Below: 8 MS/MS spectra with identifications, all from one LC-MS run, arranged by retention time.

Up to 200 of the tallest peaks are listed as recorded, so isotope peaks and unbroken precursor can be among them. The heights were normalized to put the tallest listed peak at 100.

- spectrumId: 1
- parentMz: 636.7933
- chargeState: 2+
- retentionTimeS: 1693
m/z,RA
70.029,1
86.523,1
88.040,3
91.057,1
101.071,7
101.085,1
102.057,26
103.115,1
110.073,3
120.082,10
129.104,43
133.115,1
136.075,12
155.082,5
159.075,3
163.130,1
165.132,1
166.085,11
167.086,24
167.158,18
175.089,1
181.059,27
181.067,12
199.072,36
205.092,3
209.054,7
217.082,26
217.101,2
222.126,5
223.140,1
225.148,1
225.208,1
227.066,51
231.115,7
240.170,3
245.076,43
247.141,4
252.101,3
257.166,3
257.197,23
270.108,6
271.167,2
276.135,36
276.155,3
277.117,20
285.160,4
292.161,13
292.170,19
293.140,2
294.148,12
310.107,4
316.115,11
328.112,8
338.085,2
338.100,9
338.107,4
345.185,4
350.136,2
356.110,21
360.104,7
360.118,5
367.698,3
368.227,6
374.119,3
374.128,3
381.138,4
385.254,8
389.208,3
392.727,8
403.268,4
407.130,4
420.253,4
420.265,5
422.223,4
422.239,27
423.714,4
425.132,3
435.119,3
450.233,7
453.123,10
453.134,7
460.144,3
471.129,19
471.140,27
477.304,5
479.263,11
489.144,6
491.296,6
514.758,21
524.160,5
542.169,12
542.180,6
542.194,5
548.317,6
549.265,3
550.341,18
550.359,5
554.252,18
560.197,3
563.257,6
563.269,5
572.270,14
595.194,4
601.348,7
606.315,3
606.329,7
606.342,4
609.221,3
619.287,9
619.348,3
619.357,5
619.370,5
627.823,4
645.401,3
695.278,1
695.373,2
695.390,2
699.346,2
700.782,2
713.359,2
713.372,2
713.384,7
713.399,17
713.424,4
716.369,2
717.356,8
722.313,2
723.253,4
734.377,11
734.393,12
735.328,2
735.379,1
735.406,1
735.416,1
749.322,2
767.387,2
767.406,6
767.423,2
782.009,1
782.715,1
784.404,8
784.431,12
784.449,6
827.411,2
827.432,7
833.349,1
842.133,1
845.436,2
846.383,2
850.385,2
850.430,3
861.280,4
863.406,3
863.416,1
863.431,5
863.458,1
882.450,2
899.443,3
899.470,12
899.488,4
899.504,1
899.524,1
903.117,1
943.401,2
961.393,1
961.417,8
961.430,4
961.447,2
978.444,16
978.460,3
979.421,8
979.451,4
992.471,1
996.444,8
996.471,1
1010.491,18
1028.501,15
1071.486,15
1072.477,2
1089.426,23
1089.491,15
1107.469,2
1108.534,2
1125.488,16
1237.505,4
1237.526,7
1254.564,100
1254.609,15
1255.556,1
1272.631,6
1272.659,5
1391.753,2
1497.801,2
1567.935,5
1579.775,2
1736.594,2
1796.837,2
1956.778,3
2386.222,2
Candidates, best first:
- EDEDAYKKQF - near certain
Modifications: none | Precursor mass error: +4.0 ppm | Bonds covered: 9 of 9 | Organism: Homo sapiens | Order taken from the database: none
Fragment assignments:
166.085: y1+ +F
294.148: y2+ +Q
422.239: y3+ +K
550.341: y4+ +K
713.399: y5+ +Y
784.431: y6+ +A
392.727: y6++
899.470: y7+ +D
450.233: y7++
1028.501: y8+ +E
514.758: y8++
572.270: y9++ +D
245.076: b2+ +ED
374.119: b3+ +E
489.144: b4+ +D
723.253: b6+ +AY
979.421: b8+ +KK
554.252: b9++ +Q
276.135: y2-H2O+
277.117: y2-NH3+
767.406: y6-NH3+
882.450: y7-NH3+
1010.491: y8-H2O+
563.269: y9-H2O++
227.066: b2-H2O+
356.110: b3-H2O+
471.140: b4-H2O+
542.169: b5-H2O+
961.417: b8-H2O+
1089.491: b9-H2O+
217.082: a2+
316.115: int EDA
350.136: int DAY
360.104: int DED
385.254: int KKQ
491.296: int AYKK
548.317: int YKKQ
88.040: imm(D)
101.071: imm(Q)
120.082: imm(F)
136.075: imm(Y)

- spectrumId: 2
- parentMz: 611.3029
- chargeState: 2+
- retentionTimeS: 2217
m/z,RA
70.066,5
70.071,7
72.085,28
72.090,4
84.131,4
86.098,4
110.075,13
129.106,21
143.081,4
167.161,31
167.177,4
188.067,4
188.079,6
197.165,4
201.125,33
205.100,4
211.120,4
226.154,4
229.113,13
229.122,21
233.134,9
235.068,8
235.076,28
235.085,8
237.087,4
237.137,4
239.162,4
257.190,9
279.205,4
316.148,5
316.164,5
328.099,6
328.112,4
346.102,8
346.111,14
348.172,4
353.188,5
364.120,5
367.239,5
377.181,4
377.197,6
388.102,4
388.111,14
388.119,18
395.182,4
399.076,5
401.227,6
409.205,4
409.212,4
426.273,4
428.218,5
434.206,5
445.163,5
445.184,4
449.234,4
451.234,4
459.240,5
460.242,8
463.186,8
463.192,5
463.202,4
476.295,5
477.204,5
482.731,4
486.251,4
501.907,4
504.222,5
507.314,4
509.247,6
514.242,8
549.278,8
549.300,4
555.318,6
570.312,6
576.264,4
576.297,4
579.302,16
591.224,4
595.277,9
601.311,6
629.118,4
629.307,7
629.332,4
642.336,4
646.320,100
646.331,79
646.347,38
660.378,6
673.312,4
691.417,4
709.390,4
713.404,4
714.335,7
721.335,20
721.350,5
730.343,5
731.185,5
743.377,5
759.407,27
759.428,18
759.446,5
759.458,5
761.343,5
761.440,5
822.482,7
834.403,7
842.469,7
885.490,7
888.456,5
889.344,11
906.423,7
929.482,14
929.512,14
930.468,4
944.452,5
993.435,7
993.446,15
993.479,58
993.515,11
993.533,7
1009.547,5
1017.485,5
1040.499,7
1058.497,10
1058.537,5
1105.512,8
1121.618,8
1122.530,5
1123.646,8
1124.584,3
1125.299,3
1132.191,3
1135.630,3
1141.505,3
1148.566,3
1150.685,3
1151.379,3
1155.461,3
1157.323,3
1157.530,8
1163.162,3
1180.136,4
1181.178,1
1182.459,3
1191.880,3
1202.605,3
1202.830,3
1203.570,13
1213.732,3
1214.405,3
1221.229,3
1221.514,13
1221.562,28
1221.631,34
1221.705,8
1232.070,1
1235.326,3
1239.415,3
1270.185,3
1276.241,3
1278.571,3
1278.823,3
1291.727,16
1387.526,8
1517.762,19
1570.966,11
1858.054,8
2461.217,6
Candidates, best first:
- VESM[+15.9949]IPRSTW - near certain
Modifications: oxidation on M4 | Precursor mass error: +4.3 ppm | Bonds covered: 7 of 9 | Organism: Homo sapiens | Order taken from the database: R7-T9
Fragment assignments:
205.100: y1+ +W
549.278: y4+ +RST
646.331: y5+ +P
759.407: y6+ +I
993.479: y8+ +SM[+15.9949]
1122.530: y9+ +E
229.122: b2+ +VE
316.148: b3+ +S
463.186: b4+ +M[+15.9949]
576.264: b5+ +I
673.312: b6+ +P
1017.485: b9+ +RST
509.247: b9++
629.307: y5-NH3+
888.456: y7-H2O+
929.482: y8-CH4SO+
1105.512: y9-NH3+
201.125: a2+
579.302: precursor-CH4SO++
477.204: int ESM[+15.9949]I
70.066: imm(P)
86.098: imm(L/I)

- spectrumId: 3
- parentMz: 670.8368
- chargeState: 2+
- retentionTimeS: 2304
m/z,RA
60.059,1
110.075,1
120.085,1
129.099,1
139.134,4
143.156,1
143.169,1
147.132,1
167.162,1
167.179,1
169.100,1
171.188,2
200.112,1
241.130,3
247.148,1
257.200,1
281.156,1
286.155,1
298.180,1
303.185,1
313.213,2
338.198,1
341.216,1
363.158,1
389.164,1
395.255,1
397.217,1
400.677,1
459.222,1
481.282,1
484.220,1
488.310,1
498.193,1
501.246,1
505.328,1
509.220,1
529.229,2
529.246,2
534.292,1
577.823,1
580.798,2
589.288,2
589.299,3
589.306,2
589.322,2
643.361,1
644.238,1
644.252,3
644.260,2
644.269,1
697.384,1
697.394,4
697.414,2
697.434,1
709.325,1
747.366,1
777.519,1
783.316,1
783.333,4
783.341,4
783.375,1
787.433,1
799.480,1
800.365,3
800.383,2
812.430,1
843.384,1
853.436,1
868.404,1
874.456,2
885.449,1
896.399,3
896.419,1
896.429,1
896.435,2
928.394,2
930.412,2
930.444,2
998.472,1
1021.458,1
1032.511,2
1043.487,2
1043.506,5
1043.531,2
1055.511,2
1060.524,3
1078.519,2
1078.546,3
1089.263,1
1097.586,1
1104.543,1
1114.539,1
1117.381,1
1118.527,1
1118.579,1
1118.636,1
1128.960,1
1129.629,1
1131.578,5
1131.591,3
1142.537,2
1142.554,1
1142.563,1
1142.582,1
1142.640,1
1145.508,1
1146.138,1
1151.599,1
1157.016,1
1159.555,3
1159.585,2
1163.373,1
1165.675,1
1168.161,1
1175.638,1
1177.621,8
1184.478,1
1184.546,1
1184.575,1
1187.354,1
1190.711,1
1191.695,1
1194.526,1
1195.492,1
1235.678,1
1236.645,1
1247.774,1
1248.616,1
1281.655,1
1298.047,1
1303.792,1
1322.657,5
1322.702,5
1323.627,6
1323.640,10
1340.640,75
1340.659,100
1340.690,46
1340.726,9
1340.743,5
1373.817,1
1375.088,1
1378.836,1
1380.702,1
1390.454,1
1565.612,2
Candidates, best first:
- RENEDRIFVY - very likely
Modifications: none | Precursor mass error: +5.2 ppm | Bonds covered: 7 of 9 | Organism: Homo sapiens | Order taken from the database: N3-E4, I7-F8
Fragment assignments:
697.394: y5+
812.430: y6+ +D
1055.511: y8+ +NE
1184.546: y9+ +E
286.155: b2+ +RE
529.229: b4+ +NE
644.260: b5+ +D
800.365: b6+ +R
1060.524: b8+ +IF
1159.585: b9+ +V
783.341: b6-NH3+
896.419: b7-NH3+
1043.487: b8-NH3+
1142.537: b9-NH3+
1131.591: a9+
1340.659: precursor+

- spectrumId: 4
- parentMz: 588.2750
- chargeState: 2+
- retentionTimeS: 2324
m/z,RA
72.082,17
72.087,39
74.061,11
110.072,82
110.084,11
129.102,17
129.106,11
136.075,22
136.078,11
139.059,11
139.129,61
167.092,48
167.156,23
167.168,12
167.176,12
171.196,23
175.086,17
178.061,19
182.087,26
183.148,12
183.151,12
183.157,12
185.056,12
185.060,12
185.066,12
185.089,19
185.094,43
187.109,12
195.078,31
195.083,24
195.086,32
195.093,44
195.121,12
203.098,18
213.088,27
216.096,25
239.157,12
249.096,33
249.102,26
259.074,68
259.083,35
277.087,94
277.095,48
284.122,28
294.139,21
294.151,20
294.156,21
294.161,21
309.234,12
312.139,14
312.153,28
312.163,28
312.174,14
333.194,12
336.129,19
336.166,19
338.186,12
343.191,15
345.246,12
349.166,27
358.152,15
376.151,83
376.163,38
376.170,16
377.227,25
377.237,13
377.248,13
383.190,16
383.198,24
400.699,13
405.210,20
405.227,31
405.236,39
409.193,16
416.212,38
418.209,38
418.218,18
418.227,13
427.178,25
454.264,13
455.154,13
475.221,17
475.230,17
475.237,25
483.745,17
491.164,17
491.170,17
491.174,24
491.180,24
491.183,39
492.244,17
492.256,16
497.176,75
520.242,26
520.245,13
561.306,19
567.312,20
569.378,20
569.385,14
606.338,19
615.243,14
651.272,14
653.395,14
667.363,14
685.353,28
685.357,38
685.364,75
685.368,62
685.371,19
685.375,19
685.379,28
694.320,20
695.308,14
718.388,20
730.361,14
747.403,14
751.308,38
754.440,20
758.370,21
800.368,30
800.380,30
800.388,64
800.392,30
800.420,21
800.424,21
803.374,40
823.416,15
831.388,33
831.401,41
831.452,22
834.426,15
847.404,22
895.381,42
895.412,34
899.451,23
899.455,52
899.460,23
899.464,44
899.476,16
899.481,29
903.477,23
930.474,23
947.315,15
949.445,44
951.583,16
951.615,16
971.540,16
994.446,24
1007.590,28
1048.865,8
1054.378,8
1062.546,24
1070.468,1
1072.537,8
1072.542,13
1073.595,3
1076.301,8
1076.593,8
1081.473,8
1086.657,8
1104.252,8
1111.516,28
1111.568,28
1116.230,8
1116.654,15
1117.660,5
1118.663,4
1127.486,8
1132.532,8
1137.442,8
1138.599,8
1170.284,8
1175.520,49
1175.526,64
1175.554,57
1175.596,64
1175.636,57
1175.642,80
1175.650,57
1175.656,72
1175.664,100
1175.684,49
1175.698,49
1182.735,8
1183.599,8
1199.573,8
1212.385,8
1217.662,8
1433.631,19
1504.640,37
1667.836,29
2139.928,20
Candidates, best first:
- M[+15.9949]EVDPIGHVY - near certain
Modifications: oxidation on M1 | Precursor mass error: +2.2 ppm | Bonds covered: 6 of 9 | Organism: Homo sapiens | Order taken from the database: M1-E2, P5-I6, V9-Y10
Fragment assignments:
418.209: y3+ +HVY
475.237: y4+ +G
685.368: y6+ +PI
343.191: y6++
800.392: y7+ +D
400.699: y7++
899.464: y8+ +V
277.087: b2+ +M[+15.9949]E
376.151: b3+ +V
491.180: b4+ +D
895.412: b8+
213.088: b2-CH4SO+
259.074: b2-H2O+
831.401: b8-CH4SO+
930.474: b9-CH4SO+
72.082: imm(V)
110.072: imm(H)
136.075: imm(Y)

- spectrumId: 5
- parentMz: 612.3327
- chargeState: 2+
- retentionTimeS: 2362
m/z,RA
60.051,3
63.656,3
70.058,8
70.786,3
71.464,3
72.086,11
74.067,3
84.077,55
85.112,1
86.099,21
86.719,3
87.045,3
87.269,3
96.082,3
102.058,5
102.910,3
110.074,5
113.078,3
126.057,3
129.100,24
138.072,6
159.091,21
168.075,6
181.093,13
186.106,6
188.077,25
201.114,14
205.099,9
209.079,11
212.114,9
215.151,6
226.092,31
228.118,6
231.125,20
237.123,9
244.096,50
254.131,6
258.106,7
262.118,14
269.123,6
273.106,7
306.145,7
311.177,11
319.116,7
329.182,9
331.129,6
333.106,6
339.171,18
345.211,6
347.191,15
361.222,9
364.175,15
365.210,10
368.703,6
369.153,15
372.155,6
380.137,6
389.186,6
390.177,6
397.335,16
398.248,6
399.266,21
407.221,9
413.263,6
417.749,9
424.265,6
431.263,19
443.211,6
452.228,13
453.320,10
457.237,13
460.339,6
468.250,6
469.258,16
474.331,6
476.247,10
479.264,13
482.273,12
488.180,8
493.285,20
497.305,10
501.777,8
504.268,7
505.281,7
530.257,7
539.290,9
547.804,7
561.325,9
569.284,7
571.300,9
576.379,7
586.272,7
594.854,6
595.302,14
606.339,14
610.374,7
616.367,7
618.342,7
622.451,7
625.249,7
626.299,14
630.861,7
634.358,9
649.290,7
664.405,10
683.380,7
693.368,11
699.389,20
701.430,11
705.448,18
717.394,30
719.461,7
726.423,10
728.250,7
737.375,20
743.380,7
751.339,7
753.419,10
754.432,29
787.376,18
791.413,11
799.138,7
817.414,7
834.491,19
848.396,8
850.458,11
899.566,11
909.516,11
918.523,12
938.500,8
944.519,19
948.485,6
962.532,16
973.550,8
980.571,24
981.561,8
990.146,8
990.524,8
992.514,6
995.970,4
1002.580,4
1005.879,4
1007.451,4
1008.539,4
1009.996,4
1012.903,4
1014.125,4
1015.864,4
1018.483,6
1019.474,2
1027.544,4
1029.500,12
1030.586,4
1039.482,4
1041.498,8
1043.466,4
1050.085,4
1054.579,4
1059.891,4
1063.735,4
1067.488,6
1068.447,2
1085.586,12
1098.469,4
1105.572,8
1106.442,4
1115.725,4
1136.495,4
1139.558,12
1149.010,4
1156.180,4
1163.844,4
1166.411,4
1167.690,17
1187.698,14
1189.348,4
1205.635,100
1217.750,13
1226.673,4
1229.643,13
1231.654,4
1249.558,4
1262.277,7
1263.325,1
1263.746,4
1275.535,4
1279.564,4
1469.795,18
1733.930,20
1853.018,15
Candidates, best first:
- ENLIKHVQGW - very likely
Modifications: none | Precursor mass error: +4.1 ppm | Bonds covered: 6 of 9 | Organism: Homo sapiens | Order taken from the database: L3-K5, H6-V7
Fragment assignments:
205.099: y1+ +W
262.118: y2+ +G
390.177: y3+ +Q
626.299: y5+ +HV
980.571: y8+ +LIK
547.804: y9++ +N
244.096: b2+ +EN
834.491: b7+
417.749: b7++
962.532: b8+ +Q
737.375: y6-NH3+
850.458: y7-NH3+
482.273: y8-NH3++
539.290: y9-NH3++
339.171: b3-H2O+
717.394: b6-H2O+
944.519: b8-H2O+
501.777: b9-NH3++
329.182: a3+
86.099: imm(L/I)
110.074: imm(H)
159.091: imm(W)

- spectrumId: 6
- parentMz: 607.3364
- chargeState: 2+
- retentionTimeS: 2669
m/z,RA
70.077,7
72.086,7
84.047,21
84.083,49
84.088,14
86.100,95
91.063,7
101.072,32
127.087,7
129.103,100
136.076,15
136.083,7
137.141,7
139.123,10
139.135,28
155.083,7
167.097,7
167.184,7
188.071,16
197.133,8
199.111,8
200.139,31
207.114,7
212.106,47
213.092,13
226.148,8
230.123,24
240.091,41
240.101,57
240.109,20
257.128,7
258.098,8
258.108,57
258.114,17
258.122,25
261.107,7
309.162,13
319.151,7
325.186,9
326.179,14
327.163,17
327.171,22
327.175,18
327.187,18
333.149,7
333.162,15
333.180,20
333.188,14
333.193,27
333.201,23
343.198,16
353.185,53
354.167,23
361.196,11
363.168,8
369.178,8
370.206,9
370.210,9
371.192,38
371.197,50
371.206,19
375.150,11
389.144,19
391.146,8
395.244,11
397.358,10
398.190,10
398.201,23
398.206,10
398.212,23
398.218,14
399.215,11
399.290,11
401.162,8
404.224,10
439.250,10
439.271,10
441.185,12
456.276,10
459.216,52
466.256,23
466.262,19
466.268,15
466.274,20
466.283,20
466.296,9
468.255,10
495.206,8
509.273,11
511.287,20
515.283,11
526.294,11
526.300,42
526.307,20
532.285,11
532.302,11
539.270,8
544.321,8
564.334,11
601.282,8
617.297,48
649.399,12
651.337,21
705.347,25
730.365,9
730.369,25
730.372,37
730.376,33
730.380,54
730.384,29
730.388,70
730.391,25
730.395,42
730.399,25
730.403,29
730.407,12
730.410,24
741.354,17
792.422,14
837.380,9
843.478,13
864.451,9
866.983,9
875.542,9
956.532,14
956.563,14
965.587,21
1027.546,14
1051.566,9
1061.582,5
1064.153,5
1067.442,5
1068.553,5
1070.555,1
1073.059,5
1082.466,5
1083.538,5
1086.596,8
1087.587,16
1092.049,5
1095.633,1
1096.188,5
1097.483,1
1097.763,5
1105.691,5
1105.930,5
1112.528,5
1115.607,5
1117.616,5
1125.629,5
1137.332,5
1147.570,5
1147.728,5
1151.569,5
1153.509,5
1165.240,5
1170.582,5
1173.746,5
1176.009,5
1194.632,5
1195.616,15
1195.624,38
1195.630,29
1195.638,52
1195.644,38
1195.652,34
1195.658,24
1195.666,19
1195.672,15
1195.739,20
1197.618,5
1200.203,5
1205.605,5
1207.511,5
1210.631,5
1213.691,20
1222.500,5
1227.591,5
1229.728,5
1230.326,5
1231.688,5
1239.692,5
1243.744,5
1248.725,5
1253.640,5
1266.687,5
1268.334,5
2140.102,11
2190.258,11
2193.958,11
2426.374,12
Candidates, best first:
- QEIIPTQAKW - near certain
Modifications: none | Precursor mass error: +6.6 ppm | Bonds covered: 6 of 9 | Organism: Homo sapiens | Order taken from the database: Q1-E2, P5-T6, K9-W10
Fragment assignments:
333.193: y2+ +KW
404.224: y3+ +A
532.285: y4+ +Q
730.388: y6+ +PT
843.478: y7+ +I
956.563: y8+ +I
258.108: b2+ +QE
371.192: b3+ +I
1068.553: y9-NH3+
240.101: b2-H2O+
353.185: b3-H2O+
354.167: b3-NH3+
466.268: b4-H2O+
792.422: b7-H2O+
864.451: b8-NH3+
101.072: a1+
343.198: a3+

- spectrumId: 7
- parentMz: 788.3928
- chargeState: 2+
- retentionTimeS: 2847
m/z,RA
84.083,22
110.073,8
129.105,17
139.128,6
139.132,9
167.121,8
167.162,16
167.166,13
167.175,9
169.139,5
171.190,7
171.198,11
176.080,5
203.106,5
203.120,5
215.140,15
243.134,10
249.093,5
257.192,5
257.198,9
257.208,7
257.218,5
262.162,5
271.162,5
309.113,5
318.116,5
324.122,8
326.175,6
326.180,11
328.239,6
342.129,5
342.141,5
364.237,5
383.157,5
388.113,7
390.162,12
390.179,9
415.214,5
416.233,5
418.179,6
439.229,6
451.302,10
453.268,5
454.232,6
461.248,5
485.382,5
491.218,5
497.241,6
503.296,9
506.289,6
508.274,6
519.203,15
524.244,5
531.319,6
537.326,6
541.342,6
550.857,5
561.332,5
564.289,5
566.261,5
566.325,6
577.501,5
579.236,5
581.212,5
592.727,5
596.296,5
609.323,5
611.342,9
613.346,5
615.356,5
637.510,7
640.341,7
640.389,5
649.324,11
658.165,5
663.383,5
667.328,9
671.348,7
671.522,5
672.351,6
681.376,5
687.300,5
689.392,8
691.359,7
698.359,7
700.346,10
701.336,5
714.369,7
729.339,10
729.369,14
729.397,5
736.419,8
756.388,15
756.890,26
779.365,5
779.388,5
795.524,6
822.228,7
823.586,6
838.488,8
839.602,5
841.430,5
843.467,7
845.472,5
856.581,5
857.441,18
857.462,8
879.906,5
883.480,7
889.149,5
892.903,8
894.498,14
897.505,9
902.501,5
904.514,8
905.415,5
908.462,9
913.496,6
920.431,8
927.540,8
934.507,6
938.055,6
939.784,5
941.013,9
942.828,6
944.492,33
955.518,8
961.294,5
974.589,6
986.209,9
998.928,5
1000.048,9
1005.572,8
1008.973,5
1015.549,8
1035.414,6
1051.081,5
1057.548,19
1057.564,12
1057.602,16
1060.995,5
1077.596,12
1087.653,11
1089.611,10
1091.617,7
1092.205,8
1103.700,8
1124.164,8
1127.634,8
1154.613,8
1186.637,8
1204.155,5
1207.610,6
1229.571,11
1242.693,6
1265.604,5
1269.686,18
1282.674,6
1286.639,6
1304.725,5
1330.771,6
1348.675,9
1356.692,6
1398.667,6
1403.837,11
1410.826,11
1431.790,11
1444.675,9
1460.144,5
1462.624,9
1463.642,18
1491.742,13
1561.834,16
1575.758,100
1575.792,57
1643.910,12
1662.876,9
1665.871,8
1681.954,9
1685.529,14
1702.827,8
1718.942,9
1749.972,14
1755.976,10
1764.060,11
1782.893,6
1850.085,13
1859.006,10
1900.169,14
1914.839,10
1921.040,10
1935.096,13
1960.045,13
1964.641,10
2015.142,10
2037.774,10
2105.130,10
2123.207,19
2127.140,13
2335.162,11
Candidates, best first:
- IEM[+15.9949]ELSKYLRDY - very likely
Modifications: oxidation on M3 | Precursor mass error: +3.8 ppm | Bonds covered: 7 of 11 | Organism: Homo sapiens | Order taken from the database: I1-E2, Y8-R10, D11-Y12
Fragment assignments:
729.369: y5+
857.462: y6+ +K
944.492: y7+ +S
1057.564: y8+ +L
667.328: y10++ +M[+15.9949]E
243.134: b2+ +IE
390.162: b3+ +M[+15.9949]
519.203: b4+ +E
640.341: b10++
1444.675: y11-H2O+
415.214: b7-H2O++
497.241: b8-NH3++
215.140: a2+
491.218: a4+
756.388: precursor-CH4SO++
779.388: precursor-H2O++
756.890: precursor-CH4SO++ isotope

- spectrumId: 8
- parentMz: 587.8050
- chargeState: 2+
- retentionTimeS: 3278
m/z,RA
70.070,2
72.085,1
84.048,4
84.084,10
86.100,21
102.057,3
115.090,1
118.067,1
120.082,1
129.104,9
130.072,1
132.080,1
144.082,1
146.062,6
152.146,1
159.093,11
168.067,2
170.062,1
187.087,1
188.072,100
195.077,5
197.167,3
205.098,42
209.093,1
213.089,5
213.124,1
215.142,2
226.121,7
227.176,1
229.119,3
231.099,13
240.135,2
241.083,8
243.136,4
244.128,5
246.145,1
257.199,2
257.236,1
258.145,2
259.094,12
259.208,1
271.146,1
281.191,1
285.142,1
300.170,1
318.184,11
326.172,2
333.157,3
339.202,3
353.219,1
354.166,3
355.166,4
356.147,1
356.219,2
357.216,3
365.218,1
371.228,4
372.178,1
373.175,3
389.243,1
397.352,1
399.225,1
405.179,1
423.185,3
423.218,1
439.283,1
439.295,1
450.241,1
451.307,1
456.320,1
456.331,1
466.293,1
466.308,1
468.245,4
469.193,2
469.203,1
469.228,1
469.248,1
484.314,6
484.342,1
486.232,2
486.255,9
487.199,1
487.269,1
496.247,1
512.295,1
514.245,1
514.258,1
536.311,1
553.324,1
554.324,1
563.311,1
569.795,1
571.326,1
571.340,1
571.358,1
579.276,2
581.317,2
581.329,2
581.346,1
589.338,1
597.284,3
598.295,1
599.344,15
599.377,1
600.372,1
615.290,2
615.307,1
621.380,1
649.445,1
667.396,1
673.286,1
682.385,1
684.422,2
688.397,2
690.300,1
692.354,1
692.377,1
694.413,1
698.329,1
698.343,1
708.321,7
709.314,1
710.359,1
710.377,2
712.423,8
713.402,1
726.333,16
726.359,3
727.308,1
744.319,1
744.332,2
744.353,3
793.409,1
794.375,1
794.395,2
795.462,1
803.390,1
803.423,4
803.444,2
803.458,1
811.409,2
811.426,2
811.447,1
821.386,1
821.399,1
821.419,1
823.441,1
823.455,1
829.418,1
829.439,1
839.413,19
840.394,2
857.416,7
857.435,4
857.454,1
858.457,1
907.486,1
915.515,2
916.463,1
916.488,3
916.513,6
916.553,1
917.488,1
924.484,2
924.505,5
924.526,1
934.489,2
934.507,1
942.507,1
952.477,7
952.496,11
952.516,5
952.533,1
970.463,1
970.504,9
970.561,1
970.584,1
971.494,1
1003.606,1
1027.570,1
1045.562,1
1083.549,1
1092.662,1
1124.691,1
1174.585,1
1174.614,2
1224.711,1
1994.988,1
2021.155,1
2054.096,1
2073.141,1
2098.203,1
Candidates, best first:
- EELDKELLW - near certain
Modifications: none | Precursor mass error: +3.1 ppm | Bonds covered: 8 of 8 | Organism: Homo sapiens | Order taken from the database: none
Fragment assignments:
205.098: y1+ +W
318.184: y2+ +L
688.397: y5+ +KEL
803.423: y6+ +D
916.513: y7+ +L
1045.562: y8+ +E
259.094: b2+ +EE
372.178: b3+ +L
487.199: b4+ +D
615.290: b5+ +K
744.332: b6+ +E
857.416: b7+ +L
970.504: b8+ +L
187.087: y1-H2O+
300.170: y2-H2O+
450.241: y7-NH3++
241.083: b2-H2O+
354.166: b3-H2O+
469.193: b4-H2O+
597.284: b5-H2O+
726.333: b6-H2O+
727.308: b6-NH3+
839.413: b7-H2O+
840.394: b7-NH3+
952.496: b8-H2O+
231.099: a2+
942.507: a8+
579.276: precursor-NH3++
1174.585: precursor+
353.219: int KEL-H2O
356.219: int ELL
371.228: int KEL
484.314: int KELL
486.255: int ELDK
159.093: imm(W)

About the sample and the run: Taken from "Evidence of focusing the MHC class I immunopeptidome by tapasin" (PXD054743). Sampled organism(s): Homo sapiens. There was no protease digestion in this experiment. Instrument: TripleTOF 5600.